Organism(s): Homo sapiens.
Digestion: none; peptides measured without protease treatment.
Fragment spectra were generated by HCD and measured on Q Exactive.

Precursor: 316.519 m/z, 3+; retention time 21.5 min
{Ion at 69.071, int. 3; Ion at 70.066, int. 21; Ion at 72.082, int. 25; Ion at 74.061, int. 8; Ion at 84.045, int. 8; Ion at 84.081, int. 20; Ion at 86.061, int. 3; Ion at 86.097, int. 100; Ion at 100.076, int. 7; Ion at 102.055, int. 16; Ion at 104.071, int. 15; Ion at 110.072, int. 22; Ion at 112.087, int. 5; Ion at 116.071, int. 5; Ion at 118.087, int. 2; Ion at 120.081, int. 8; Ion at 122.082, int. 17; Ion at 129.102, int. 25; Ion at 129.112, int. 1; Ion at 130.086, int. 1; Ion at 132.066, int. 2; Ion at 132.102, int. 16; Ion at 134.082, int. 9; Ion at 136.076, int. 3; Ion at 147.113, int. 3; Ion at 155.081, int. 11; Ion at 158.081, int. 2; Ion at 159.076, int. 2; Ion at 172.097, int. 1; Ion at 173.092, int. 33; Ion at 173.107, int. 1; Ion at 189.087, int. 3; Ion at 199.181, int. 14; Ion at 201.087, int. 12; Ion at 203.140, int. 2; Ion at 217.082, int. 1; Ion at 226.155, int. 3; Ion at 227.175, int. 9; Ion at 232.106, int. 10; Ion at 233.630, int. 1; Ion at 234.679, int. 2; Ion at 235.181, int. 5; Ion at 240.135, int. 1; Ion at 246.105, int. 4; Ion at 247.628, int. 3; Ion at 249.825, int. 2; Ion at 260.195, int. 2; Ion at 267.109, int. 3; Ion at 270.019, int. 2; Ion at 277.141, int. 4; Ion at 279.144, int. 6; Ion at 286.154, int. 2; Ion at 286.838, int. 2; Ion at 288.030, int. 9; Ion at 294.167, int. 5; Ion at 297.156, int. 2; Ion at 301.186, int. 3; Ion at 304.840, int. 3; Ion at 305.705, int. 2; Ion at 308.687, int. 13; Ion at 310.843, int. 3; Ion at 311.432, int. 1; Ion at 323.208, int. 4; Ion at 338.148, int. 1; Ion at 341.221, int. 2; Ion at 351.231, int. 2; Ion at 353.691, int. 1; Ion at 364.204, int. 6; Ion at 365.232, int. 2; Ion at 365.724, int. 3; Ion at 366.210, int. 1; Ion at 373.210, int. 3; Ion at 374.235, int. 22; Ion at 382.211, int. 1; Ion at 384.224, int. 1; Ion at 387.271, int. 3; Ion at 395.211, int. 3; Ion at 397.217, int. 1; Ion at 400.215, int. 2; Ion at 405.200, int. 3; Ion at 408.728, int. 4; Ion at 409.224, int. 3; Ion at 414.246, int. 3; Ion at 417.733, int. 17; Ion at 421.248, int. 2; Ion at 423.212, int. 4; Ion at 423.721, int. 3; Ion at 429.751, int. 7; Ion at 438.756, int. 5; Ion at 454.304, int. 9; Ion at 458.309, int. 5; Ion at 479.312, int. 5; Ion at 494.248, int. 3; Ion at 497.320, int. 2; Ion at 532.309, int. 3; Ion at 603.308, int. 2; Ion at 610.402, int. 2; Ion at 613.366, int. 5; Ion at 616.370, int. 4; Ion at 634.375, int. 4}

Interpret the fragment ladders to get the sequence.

At charge 3+, a precursor m/z of 316.519 gives a neutral mass of 946.535 Da.

y series | from C-terminus | start H2O + H+ (19.018):
y1 132.102: +113.084 = L/I
y2 260.195: +128.093 = K
y4 454.304: +194.109 = tentatively P + P
y5 610.402: +156.098 = R
Delta mass, final y ion to intact peptide (MH+): 337.14 = an open gap

The b series goes from the N-terminus, and its starting value is a proton (1.007):
b2 201.087: +200.080 = a gap that fits A + E, or C + P (order open)
b3 338.148: +137.061 = H
b4 494.248: +156.100 = R

Partial sequence: <gap 200.080>HR<gap 194.109>KL. L is written for L/I.

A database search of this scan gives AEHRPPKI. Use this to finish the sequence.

200.080: AE, 200.080 by calculation
194.109: PP, 194.106 by calculation
Its calculated mass is 946.535 Da, and the precursor gives 946.535.

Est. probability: 0.99
Explained peaks:
* 70.07 = imm. P
* 84.05 = imm. E-18
* 84.08 = imm. K-17
* 86.10 = imm. L/I
* 102.06 = imm. E
* 110.07 = imm. H
* 112.09 = imm. R-17
* 129.11 = imm. R
* 132.10 = y1
* 173.09 = a2
* 201.09 = b2
* 247.63 = b4(2+)
* 249.83 = y6(3+)
* 260.20 = y2
* 305.71 = y5(2+)
* 310.84 = p-17(3+)
* 323.21 = internal PPK
* 338.15 = b3
* 365.72 = y6-17(2+)
* 374.24 = y6(2+)
* 400.22 = b7-17(2+)
* 405.20 = internal EHR-18
* 408.73 = b7(2+)
* 423.21 = internal EHR
* 429.75 = y7-18(2+)
* 438.76 = y7(2+)
* 454.30 = y4
* 479.31 = internal RPPK
* 494.25 = b4
* 610.40 = y5